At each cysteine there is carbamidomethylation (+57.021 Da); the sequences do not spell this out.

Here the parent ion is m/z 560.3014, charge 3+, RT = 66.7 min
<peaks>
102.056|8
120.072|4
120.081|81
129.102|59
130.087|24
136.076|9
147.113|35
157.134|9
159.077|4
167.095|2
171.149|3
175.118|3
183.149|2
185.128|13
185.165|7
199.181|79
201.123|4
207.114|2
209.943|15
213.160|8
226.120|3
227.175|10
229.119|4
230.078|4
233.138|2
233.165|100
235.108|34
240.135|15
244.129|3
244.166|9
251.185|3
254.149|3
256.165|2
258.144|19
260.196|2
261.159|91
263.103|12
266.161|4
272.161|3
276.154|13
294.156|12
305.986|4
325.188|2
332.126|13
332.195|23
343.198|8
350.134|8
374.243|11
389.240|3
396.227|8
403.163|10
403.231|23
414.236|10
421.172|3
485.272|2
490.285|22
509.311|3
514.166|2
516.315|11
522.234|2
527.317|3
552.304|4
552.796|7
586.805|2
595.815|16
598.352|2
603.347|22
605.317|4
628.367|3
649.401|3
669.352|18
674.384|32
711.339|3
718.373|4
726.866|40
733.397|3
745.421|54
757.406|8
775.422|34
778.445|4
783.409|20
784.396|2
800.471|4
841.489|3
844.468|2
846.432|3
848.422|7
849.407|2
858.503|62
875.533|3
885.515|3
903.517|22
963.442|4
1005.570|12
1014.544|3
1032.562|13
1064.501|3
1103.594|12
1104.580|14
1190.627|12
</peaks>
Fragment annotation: 120.081 immonium F, 199.181 a2, 129.102 y1-H2O, 726.866 y13 2+, 147.113 y1, 775.422 y7, 130.087 y1-NH3, 490.285 y4, 903.517 y8, 783.409 y14 2+, 258.144 y2-H2O, 669.352 y12 2+, 595.815 y11 2+, 276.154 y2, 1032.562 y9, 332.126 internal DFS-H2O, 1190.627 y11, 294.156 y5-H2O 2+, 1103.594 y10, 414.236 internal KGLD, 227.175 b2, 102.056 immonium E, 350.134 internal DFS, 757.406 y7-H2O, 605.317 y5, 552.304 y10 2+, 421.172 internal DFSA, 1014.544 y9-H2O, 389.240 y3, 885.515 y8-H2O
First choice: IIDFSAEKGLDTLEK
P(correct): 99%
Modifications: none
Chemical formula: C75H123N17O26
Matched intensity: 45%
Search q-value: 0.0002
Protein match: Aminopeptidase (CD630_35950, Q181J7)
Protein's organism: Clostridioides difficile
Neutral mass: 1677.882 Da
Probable second peptide in the scan: IFLAASLAANK, charge 2, m/z 559.83; its peaks: 261.159 b2, 332.195 y3, 374.243 b3, 403.231 y4, 516.315 y5, 603.347 b6, 674.384 y7, 745.421 y8, 858.503 y9, 1005.570 y10

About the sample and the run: Sample: Clostridioides difficile 630. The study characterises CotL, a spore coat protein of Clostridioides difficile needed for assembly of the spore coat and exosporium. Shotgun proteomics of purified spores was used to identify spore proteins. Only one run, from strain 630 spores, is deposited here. Conditions of this sample: strain: 630; material: spores; extract: total spore proteins, urea 8 M. The sample was digested using trypsin. How were the spectra acquired? On Q Exactive HF, using HCD.